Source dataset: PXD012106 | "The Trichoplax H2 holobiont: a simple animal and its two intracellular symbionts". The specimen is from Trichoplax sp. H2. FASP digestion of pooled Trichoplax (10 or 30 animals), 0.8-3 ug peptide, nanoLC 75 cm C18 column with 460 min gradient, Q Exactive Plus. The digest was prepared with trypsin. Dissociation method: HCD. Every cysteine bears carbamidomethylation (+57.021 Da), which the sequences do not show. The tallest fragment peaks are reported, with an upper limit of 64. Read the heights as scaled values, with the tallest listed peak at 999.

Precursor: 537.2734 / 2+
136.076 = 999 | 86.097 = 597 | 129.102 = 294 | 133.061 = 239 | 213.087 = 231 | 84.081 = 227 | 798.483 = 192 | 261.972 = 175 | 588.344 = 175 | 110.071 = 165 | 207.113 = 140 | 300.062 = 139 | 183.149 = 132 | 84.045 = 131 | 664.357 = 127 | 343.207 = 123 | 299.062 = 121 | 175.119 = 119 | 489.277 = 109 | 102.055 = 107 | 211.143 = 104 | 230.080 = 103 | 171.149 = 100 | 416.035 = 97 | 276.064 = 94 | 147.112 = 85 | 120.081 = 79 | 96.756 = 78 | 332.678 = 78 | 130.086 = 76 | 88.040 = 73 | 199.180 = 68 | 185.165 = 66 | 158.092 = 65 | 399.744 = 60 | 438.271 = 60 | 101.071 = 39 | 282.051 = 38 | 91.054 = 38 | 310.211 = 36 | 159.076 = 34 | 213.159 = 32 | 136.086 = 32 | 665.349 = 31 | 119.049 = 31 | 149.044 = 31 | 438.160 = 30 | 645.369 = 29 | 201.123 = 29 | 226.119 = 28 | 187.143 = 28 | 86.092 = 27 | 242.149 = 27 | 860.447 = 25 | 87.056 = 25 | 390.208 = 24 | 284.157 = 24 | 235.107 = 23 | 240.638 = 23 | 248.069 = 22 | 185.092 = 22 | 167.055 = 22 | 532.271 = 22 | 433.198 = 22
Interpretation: DCPIVVAGSR
Assignment confidence: 0.99
Precursor error: -1.2 ppm; Bond coverage: 5 of 9; From protein: Dolichyl-phosphate beta-glucosyltransferase (TRIADDRAFT_25674, B3RY24); Protein positions: 169-178; Order not shown by the fragments: D1-C2, P3-I4, A7-S9
Ion assignments: {"86.097": "imm L/I", "88.040": "a1", "158.092": "y1-17", "175.119": "y1", "248.069": "a2", "276.064": "b2", "310.211": "int. PIV", "390.208": "y4", "399.744": "y8^2", "489.277": "y5", "588.344": "y6", "798.483": "y8"}